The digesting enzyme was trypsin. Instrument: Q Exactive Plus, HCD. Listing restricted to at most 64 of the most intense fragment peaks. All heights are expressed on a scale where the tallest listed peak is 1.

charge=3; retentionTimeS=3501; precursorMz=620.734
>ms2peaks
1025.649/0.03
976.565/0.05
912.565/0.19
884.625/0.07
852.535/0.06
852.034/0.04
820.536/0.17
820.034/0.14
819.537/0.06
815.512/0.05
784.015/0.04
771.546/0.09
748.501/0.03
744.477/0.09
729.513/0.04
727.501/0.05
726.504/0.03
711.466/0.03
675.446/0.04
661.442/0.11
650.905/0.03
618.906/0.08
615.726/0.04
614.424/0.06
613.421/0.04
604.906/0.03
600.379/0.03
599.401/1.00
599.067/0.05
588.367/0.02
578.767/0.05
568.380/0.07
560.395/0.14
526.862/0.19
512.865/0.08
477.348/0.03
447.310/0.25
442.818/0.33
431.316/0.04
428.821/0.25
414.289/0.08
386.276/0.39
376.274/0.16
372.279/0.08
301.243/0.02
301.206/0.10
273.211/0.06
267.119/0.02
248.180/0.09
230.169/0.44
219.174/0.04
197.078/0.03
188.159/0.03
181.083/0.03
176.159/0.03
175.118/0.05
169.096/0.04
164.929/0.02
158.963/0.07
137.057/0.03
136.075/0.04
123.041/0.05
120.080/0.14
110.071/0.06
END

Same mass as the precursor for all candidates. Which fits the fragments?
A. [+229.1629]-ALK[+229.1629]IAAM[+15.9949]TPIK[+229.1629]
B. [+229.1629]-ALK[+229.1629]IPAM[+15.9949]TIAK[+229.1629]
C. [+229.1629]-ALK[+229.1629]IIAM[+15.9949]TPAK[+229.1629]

B. Totals of matched b and y ions: 8 for A, 14 for B and 9 for C.

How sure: high
Ions assigned:
- p-64^3+, 599.401
- tag ion, 230.169
- b3^2+, 386.276
- b4^2+, 442.818
- y2, 447.310
- b6^2+, 526.862
- y7-64, 912.565
- y1, 376.274
- y3, 560.395
- y4, 661.442
- b1, 301.206
- y5-64, 744.477
- b3, 771.546
- b2, 414.289
- b4, 884.625
- a1, 273.211
- y7, 976.565
- y6-64, 815.512
- y8-64, 1025.649
- b8^2+, 650.905
- b7^2+, 600.379